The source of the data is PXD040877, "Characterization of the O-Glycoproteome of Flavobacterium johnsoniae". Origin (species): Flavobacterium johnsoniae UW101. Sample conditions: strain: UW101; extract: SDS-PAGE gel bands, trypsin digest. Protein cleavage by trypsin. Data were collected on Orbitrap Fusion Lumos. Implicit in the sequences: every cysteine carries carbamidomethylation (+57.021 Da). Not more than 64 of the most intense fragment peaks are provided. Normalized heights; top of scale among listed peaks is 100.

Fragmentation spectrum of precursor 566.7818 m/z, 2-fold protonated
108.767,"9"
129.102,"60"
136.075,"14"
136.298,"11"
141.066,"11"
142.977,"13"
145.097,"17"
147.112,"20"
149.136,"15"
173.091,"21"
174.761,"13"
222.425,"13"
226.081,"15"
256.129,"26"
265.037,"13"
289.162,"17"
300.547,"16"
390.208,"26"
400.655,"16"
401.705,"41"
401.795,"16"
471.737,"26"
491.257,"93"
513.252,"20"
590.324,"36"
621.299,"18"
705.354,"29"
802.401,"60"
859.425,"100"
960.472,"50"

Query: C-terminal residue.
Arginine (R)

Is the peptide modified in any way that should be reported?
No modification to report.

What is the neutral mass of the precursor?
Subtract 1.00728 from the m/z and multiply the result by 2: 1131.549 Da.

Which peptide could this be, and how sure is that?
1. ATTGPDVTTGGR (prob. 99%)

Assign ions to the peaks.
145.097 (a2); 173.091 (b2); 256.129 (b3-H2O); 289.162 (y3); 390.208 (y4); 401.705 (y8++); 471.737 (y10-H2O++); 491.257 (y5); 590.324 (y6); 705.354 (y7); 802.401 (y8); 859.425 (y9); 960.472 (y10)

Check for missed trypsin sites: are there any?
No missed cleavages.